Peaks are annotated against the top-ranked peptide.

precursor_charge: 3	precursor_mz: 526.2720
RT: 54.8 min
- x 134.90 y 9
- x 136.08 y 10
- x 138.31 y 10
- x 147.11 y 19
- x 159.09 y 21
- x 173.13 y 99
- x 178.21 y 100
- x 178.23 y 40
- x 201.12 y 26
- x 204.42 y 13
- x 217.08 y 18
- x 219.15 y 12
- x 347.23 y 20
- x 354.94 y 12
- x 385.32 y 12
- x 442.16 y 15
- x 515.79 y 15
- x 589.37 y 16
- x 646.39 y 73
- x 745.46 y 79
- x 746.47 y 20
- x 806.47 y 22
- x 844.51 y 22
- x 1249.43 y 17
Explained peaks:
y1 147.11
a2 173.13
b2 201.12
y3 347.23
y4 589.37
y5 646.39
y6 745.46
Leading candidate: SLDEQC[+57.0215]VVGK[+114.0429]ISK (0.99)
Mods: carbamidomethylation on C6 and a diglycine remnant of ubiquitin on K10; Theoretical neutral mass: 1575.7927 Da; Error: +1.0 ppm; Matched intensity: 47%; Bond coverage: 6 of 12; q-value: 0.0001; Source protein: Phospholipid scramblase 1 (PLSCR1, O15162); Observed mass: 1575.794 Da; Order not fixed by the main ion series: S1-L2, D3-V7, I11-S12

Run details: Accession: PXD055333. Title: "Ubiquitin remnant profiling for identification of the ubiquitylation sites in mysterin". The sample was sourced from Homo sapiens. Conditions of this sample: strain: HEK293T; material: cells; genotype: mysterin RING finger and ATPase mutant (H4014N/K2426A/K2775A) overexpression; extract: K-ε-GG ubiquitin remnant peptide enrichment. Proteins were subjected to digestion with trypsin. Fragment spectra were generated by HCD and measured on Orbitrap Fusion Lumos.